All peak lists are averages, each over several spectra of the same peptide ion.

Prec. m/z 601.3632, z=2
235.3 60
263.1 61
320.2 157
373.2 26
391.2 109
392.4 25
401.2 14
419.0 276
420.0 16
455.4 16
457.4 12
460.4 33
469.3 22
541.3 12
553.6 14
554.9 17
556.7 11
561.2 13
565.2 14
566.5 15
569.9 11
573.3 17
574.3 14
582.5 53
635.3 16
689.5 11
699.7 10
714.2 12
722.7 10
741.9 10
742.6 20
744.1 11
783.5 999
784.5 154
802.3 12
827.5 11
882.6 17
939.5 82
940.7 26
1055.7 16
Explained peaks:
| m/z | ion |
|---|---|
| 783.5 | y7 |
| 419.0 | b4 |
| 320.2 | b3 |
| 784.5 | y7 iso1 |
| 391.2 | a4 |
| 939.5 | y9 |
| 263.1 | b2 |
| 235.3 | a2 |
| 460.4 | y4 |
| 373.2 | y3 |
| 742.6 | b7 |
| 420.0 | b4 iso1 |
Best candidate: DFGVPLLSLLK (prob. 0.99)
Mods: none
Calculated monoisotopic mass: 1200.7118 Da
Species: Schizosaccharomyces pombe
Order taken from the database: D1-F2, P5-L7, L9-K11

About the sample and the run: organism=Schizosaccharomyces pombe. Fragmentation = CID. The fragment scans are low resolution (about ±0.5 m/z).